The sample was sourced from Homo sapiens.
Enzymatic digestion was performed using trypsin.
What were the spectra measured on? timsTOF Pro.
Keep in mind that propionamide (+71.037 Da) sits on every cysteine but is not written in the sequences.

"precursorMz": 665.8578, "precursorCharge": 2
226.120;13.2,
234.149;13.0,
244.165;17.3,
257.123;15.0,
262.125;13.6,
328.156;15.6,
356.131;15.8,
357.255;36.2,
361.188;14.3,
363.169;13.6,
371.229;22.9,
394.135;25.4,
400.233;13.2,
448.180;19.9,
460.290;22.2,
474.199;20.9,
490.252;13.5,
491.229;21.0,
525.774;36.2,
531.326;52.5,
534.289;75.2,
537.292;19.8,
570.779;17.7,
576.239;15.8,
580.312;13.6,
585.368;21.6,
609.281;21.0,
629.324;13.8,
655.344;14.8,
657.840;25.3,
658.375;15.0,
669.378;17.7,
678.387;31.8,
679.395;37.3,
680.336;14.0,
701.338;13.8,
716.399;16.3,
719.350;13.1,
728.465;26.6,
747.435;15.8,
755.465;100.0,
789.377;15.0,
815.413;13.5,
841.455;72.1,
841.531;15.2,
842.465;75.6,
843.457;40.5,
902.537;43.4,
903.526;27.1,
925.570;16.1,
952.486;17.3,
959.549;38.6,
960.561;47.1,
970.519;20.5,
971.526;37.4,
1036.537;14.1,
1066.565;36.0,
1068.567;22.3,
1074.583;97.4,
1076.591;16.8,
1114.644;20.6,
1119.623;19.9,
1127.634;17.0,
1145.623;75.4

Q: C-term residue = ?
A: Lysine, K.

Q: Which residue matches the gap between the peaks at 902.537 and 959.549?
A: Spacing 57.012 -> glycine (G), residue mass 57.021.

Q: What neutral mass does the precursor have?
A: 1329.701 Da = 2 × (m/z − 1.00728).

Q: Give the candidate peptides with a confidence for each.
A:
1. GQADGFGLDILPK, confident

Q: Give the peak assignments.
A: 244.165 y2, 257.123 b3, 357.255 y3, 576.239 b6, 585.368 y5, 755.465 y7, 902.537 y8, 959.549 y9, 1074.583 y10, 1145.623 y11
Looks chimeric with: DFPQYFAVVSR/2 at m/z 664.84, with 460.290 y4, 531.326 y5, 841.455 y7, 1066.565 y9